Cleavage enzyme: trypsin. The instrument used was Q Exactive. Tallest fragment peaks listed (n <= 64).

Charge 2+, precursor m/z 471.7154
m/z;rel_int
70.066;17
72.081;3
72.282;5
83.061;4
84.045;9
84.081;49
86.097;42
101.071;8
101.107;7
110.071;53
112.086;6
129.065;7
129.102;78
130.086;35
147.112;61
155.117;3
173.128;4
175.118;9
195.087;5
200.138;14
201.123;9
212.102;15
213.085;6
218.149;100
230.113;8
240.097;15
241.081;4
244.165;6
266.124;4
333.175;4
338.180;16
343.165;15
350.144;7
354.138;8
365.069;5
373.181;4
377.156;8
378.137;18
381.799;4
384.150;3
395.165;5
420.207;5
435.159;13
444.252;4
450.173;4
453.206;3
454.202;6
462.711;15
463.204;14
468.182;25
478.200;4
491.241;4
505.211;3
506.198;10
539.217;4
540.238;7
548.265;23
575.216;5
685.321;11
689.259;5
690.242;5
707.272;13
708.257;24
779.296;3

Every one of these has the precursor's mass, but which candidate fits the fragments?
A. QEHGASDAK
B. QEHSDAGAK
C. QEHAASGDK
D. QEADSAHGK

Candidate A. Matches among the b and y ions: 9 for A, 6 for B, 5 for C and 3 for D.

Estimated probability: 99%
Peaks accounted for: 84.05 is Imm-E-H2O; 84.08 is Imm-K-NH3; 101.07 is a1; 101.11 is Imm-K; 110.07 is Imm-H; 129.07 is internal-GA; 129.10 is y1-H2O; 130.09 is y1-NH3; 147.11 is y1; 195.09 is internal-HG; 200.14 is y2-H2O; 201.12 is y2-NH3; 218.15 is y2; 230.11 is a2; 240.10 is b2-H2O; 241.08 is b2-NH3; 266.12 is y6-NH3^2+; 333.18 is y3; 343.17 is y7^2+; 354.14 is b7-H2O^2+; 377.16 is b3-H2O; 378.14 is b3-NH3; 395.17 is b3; 420.21 is y4; 435.16 is b4-NH3; 462.71 is parent-H2O^2+; 463.20 is parent-NH3^2+; 491.24 is y5; 505.21 is b5-H2O; 506.20 is b5-NH3; 548.27 is y6; 685.32 is y7; 707.27 is b7-H2O; 708.26 is b7-NH3; 779.30 is b8-NH3